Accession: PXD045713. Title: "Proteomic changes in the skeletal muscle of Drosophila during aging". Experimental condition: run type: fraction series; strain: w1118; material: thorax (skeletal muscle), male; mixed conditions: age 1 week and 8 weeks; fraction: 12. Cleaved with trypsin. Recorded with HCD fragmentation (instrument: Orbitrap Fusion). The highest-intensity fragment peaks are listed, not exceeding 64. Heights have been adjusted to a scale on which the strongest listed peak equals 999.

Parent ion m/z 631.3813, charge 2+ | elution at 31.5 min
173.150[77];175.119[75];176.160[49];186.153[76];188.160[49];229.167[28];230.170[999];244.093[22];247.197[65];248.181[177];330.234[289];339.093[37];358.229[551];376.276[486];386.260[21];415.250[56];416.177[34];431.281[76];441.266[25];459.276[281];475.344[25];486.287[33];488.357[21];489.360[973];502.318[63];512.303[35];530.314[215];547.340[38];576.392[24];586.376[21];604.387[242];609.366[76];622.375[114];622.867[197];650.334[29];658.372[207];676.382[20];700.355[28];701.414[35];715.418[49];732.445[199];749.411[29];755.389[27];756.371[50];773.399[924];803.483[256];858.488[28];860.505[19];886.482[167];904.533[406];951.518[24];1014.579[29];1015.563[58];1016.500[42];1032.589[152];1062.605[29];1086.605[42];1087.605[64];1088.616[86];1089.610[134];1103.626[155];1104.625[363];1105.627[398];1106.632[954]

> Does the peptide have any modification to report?
The answer is yes: a TMT 6/10/11-plex tag on the N-terminus and a TMT 6/10/11-plex tag on K7.

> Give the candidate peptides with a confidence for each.
1) (tmt)-QTAQDLK(tmt): 99%

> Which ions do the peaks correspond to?
230.17 intact tag
244.09 int QD
330.23 a1
358.23 b1
376.28 y1
416.18 int TAQD
431.28 a2
441.27 b2-18
459.28 b2
489.36 y2
502.32 a3
512.30 b3-18
530.31 b3
586.38 y3-18
604.39 y3
622.38 p-18^2
622.87 p-17^2
658.37 b4
715.42 y4-17
732.45 y4
755.39 b5-18
756.37 b5-17
773.40 b5
803.48 y5
858.49 a6
886.48 b6
904.53 y6

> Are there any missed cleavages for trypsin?
Missed sites: 0.

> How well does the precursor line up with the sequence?
Theoretical m/z = 631.3794, thus error = +2.9 ppm.